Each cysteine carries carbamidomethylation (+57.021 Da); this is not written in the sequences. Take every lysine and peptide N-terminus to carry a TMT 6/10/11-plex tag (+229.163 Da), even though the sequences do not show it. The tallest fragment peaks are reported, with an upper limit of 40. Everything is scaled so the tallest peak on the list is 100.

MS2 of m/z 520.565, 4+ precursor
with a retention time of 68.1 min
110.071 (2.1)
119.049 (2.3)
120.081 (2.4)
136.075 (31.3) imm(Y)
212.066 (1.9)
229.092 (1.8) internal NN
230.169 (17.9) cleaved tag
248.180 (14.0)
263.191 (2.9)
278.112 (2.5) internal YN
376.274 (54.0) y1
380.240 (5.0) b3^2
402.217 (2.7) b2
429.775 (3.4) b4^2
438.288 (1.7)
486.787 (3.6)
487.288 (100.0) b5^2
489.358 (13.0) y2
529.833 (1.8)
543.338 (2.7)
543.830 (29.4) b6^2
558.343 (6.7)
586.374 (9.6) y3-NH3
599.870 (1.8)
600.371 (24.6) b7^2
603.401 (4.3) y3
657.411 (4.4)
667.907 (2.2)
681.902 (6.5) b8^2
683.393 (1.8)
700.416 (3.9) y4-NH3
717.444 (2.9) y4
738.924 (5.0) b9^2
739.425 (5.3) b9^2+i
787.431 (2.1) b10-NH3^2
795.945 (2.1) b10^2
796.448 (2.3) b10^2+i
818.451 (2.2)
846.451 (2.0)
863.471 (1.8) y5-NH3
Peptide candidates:
1) GDKVDILYNNIK	almost certain
Molecular formula: C86[13C]12H162N19[15N]3O26 | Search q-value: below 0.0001 | Order taken from the database: G1-D2

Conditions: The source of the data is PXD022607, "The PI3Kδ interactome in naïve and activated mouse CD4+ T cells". The material is from Mus musculus. The peptides come from proteins digested with trypsin. MS/MS on Q Exactive Plus, fragmentation by HCD.